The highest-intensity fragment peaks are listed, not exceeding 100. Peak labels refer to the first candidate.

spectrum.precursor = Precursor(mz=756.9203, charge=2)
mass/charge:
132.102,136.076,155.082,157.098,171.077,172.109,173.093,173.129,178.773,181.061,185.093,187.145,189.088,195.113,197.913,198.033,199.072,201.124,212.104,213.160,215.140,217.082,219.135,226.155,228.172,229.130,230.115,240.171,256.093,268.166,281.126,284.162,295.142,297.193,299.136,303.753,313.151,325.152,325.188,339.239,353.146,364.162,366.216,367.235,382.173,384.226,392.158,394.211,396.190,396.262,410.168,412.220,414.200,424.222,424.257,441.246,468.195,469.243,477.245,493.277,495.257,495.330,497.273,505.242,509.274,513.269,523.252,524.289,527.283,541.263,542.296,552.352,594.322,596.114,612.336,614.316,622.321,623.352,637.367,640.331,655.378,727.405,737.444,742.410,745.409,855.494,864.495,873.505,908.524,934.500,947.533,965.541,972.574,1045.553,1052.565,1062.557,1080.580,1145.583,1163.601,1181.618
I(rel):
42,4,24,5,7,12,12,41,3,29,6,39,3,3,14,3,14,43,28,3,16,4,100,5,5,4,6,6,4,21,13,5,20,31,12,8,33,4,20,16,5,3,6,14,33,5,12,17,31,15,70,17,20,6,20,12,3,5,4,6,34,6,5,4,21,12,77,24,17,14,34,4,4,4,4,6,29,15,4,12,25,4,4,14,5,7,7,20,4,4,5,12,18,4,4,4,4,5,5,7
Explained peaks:
219.135 y_2
523.252 b_6-18
410.168 b_5-18
201.124 y_2-18
132.102 y_1
313.151 internal PSQ
622.321 b_7-18
212.104 internal GPG
268.166 internal PGL
295.142 internal PSQ-18
873.505 y_8
325.188 internal GPGL
414.200 internal PSQT
972.574 y_9
527.283 internal PSQTL
367.235 internal PGLV
199.072 b_2-18
541.263 b_6
640.331 b_7
299.136 internal SGPG
513.269 a_6
441.246 internal KPSQ
1181.618 b_12
855.494 y_8-18
614.316 internal PSQTLS
495.330 internal PGLVK
1163.601 b_12-18
745.409 y_7
353.146 b_4-18
1080.580 b_11
612.336 a_7
256.093 b_3-18
1062.557 b_11-18
217.082 b_2
934.500 b_10-18
727.405 y_7-18
189.088 a_2
Rank 1: ESGPGLVKPSQTLSL
Confidence: 99%
Could also be: none close
Formula: C66H113N17O23; Theoretical neutral mass: 1511.8195 Da; Intensity explained: 49%; Cleavages seen: 8 of 14; Neutral mass: 1511.826 Da; Peptide ends: one end was not made by the enzyme; Residues whose order the peaks leave open: E1-S2, G3-L6, P9-Q11

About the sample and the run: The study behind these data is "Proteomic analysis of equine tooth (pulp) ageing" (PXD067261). Taxonomy: Equus caballus. Recorded for this sample: material: dental pulp of cheek tooth; extract: guanidine hydrochloride extract. Enzyme: trypsin. The instrument used was Q Exactive HF.